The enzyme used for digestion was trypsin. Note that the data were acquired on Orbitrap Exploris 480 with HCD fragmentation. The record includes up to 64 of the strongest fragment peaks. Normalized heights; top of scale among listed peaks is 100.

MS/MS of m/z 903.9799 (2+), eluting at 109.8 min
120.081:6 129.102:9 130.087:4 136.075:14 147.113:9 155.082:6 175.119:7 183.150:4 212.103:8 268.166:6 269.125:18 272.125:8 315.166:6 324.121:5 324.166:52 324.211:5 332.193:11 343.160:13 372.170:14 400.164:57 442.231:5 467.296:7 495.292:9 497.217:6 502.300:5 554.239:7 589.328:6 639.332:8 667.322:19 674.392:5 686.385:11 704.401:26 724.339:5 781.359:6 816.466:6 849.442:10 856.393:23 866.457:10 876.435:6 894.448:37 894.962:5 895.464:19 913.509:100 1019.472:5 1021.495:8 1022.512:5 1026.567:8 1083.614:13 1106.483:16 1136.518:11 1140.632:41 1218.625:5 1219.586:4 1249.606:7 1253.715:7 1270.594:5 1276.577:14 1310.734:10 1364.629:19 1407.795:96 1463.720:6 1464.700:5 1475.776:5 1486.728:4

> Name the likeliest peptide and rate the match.
PGGGMPGLGGLPGGLSGLGGAK
Assignment confidence: 99%

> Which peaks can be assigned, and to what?
913.509 (y11), 1407.795 (y17), 400.164 (b5), 1140.632 (y14), 894.448 (b11), 704.401 (y17++), 667.322 (b8), 895.464 (precursor-NH3++), 269.125 (b4), 372.170 (a5), 1083.614 (y13), 332.193 (y4), 1310.734 (y16), 866.457 (a11), 129.102 (y1-H2O), 495.292 (PGLGGL internal), 147.113 (y1), 212.103 (b3), 1253.715 (y15), 554.239 (b7), 315.166 (y4-NH3), 155.082 (b2), 816.466 (y10), 876.435 (b11-H2O), 268.166 (PGL internal), 589.328 (y7), 497.217 (b6), 781.359 (b10), 1218.625 (b15), 894.962 (precursor-H2O++), 724.339 (b9), 502.300 (y6), 1475.776 (b18), 130.087 (y1-NH3)

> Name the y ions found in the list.
y1, y4, y6, y7, y10, y11, y13, y14, y15, y16 and y17.

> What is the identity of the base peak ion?
At m/z 913.509: y11, corresponding to the last 11 residues (PGGLSGLGGAK), charge 1+.

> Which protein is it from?
Signal recognition particle protein (ffh, Q1MAK7, Rhizobium johnstonii), residues 489 to 510; number of other genes with the same peptide: 1.